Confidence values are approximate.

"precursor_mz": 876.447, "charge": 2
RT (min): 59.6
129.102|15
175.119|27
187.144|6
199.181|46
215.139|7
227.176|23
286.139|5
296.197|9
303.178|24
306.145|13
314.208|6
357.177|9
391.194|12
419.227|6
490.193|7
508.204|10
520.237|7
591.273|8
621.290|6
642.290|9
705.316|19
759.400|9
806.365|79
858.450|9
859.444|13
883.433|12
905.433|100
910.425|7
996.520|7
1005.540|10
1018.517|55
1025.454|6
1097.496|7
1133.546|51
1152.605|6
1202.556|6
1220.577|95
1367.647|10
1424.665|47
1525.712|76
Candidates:
- IITGFSDIVTNAESER (prob. 99%)
Chemical formula: C75H122N20O28 | Calculated mass: 1750.8737 Da | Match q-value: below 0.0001 | Protein: AAA family ATPase (FUT82_11425, A0A0B7GT59) | Residues: 185-200 | Neutral mass: 1750.879 Da | Residues the ladder does not order: S14-E15
Labelled peaks: y1+ 175.12, y3+ 391.19, y4+ 520.24, y5+ 591.27, y6+ 705.32, y7+ 806.37, y8+ 905.43, y9+ 1018.52, y10+ 1133.55, y11+ 1220.58, y12+ 1367.65, y13+ 1424.67, y14+ 1525.71, b2+ 227.18, y11-H2O+ 1202.56, a2+ 199.18, int. IT-CO 187.14, int. IT 215.14, int. IVT-H2O 296.20, int. TGF 306.15, int. IVT 314.21, int. ITGF 419.23

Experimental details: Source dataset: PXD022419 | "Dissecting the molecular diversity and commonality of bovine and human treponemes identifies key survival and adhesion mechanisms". Proteins were cut into peptides with trypsin. Data were collected on Q Exactive.